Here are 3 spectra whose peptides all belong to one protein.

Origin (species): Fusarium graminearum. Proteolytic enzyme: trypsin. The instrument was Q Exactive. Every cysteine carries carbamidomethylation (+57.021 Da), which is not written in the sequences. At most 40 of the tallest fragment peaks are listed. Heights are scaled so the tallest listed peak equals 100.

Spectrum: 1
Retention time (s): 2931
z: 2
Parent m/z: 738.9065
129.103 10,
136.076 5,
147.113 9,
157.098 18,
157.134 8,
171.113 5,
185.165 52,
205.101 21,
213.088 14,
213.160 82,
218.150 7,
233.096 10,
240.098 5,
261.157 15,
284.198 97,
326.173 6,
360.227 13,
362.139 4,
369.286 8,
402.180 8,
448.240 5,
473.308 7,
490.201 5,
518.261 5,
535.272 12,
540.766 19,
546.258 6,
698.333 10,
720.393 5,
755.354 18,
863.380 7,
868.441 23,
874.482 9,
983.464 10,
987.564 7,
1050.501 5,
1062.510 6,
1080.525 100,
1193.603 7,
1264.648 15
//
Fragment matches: [(147.113, "y1"), (218.150, "y2"), (448.240, "y4"), (535.272, "y5"), (698.333, "y6"), (755.354, "y7"), (868.441, "y8"), (983.464, "y9"), (1080.525, "y10"), (540.766, "y10²⁺"), (1193.603, "y11"), (1264.648, "y12"), (213.160, "b2"), (284.198, "b3"), (129.103, "y1-H2O"), (1062.510, "y10-H2O"), (185.165, "a2"), (171.113, "int VA"), (213.088, "int PD"), (326.173, "int LPD"), (546.258, "int PDLGY"), (136.076, "Imm-Y")]
ID: LVALPDLGYSTEAK
Probability: 0.90
Next best: none found
Probable co-eluting peptide: TMEQLCQLIVNK (2+, m/z 738.88): b2 233.096, y2 261.157, y3 360.227, b3 362.139, y4 473.308, b4 490.201, y7 874.482, y8 987.564

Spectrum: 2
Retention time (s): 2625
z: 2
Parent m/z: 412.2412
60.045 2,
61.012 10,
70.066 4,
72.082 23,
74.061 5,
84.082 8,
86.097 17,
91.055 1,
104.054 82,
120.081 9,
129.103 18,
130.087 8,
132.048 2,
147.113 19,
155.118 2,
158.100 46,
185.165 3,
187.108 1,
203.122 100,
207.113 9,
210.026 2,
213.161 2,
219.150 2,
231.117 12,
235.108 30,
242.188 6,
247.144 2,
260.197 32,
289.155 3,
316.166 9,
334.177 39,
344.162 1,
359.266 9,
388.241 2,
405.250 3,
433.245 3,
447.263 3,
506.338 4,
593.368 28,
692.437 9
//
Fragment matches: [(147.113, "y1"), (260.197, "y2"), (359.266, "y3"), (506.338, "y4"), (593.368, "y5"), (692.437, "y6"), (231.117, "b2"), (129.103, "y1-H2O"), (130.087, "y1-NH3"), (242.188, "y2-H2O"), (203.122, "a2"), (185.165, "int VL-CO"), (187.108, "int VS"), (207.113, "int SF-CO"), (213.161, "int VL"), (219.150, "int FV-CO"), (235.108, "int SF"), (247.144, "int FV"), (316.166, "int VSF-H2O"), (334.177, "int VSF"), (433.245, "int VSFV"), (447.263, "int SFVL"), (60.045, "Imm-S"), (72.082, "Imm-V"), (84.082, "Imm-K-NH3"), (86.097, "Imm-L/I"), (104.054, "Imm-M"), (120.081, "Imm-F")]
ID: MVSFVLK
Probability: 0.99
Next best: none found

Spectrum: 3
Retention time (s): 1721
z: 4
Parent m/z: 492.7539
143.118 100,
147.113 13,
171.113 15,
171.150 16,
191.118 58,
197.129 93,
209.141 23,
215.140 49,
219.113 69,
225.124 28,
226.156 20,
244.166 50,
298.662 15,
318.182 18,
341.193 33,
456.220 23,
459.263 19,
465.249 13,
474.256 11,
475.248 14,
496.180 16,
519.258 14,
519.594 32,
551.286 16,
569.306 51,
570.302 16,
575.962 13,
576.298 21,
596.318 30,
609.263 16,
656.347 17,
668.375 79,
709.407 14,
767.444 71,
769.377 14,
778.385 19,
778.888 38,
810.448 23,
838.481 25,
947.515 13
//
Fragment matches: [(147.113, "y1"), (244.166, "y2"), (459.263, "y4"), (596.318, "y5"), (298.662, "y5²⁺"), (709.407, "y6"), (810.448, "y7"), (947.515, "y8"), (474.256, "y8²⁺"), (656.347, "y11²⁺"), (778.385, "y13²⁺"), (519.258, "y13³⁺"), (575.962, "y15³⁺"), (226.156, "y2-H2O"), (465.249, "y8-H2O²⁺"), (769.377, "y13-H2O²⁺"), (225.124, "b2-H2O"), (215.140, "a2"), (496.180, "int DEHN"), (576.298, "y15³⁺+i")]
ID: ELGIDEHNLHTLHTNPK
Probability: 0.99
Next best: none found

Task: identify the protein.
AMP-dependent synthetase/ligase domain-containing protein (FUG_LOCUS588, A0A2H3FY02, Gibberella zeae).

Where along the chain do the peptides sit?
LVALPDLGYSTEAK (487-500), ELGIDEHNLHTLHTNPK (612-628), MVSFVLK (629-635).

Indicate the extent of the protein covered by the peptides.
Together they cover 38 out of 695 residues (5%).